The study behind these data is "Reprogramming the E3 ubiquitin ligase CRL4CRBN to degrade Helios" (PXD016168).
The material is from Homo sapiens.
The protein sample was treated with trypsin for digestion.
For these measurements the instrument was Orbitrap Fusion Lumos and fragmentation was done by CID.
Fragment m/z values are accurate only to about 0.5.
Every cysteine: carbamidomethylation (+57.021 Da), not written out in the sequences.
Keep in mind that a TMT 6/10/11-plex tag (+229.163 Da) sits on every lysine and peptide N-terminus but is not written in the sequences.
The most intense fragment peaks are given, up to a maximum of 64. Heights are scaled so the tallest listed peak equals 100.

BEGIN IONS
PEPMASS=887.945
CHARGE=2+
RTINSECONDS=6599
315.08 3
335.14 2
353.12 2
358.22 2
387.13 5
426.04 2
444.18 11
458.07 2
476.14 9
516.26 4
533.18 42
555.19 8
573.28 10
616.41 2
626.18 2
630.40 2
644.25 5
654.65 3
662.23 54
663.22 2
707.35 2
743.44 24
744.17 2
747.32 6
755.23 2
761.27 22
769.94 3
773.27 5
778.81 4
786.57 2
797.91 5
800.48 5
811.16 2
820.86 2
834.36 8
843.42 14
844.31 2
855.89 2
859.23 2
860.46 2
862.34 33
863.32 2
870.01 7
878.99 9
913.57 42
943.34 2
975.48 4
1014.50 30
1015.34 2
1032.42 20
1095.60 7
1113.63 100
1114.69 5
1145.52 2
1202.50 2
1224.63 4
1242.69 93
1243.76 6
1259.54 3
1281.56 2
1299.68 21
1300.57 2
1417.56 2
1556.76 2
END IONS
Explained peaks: y4 (476.14), y5 (533.18), y6 (662.23), y7 (761.27), y8 (862.34), y9 (975.48), y10 (1032.42), y11 (1145.52), y12 (1202.50), y13 (1259.54), b2 (358.22), b4 (516.26), b5 (573.28), b6 (630.40), b7 (743.44), b8 (800.48), b9 (913.57), b10 (1014.50), b11 (1113.63), b12 (1242.69), b13 (1299.68), b15 (1556.76), y6-H2O (644.25), b5-H2O (555.19), b11-H2O (1095.60), b12-H2O (1224.63), b13-H2O (1281.56), a3 (387.13), parent-H2O++ (878.99), y6 isotope (663.22), y8 isotope (863.32), b10 isotope (1015.34), b11 isotope (1114.69), b12 isotope (1243.76), b13 isotope (1300.57)
Sequences that fit: {"GAGTGGLGLTVEGPCEA": "near certain"}
Chemical formula: C71[13C]4H124N19[15N]O27S; Matched intensity: 85%; Cleavages seen: 12 of 16; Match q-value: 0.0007; Neutral mass: 1773.875 Da; Termini: one end was not made by the enzyme; Order taken from the database: G1-A2, G3-T4, P14-C15, E16-A17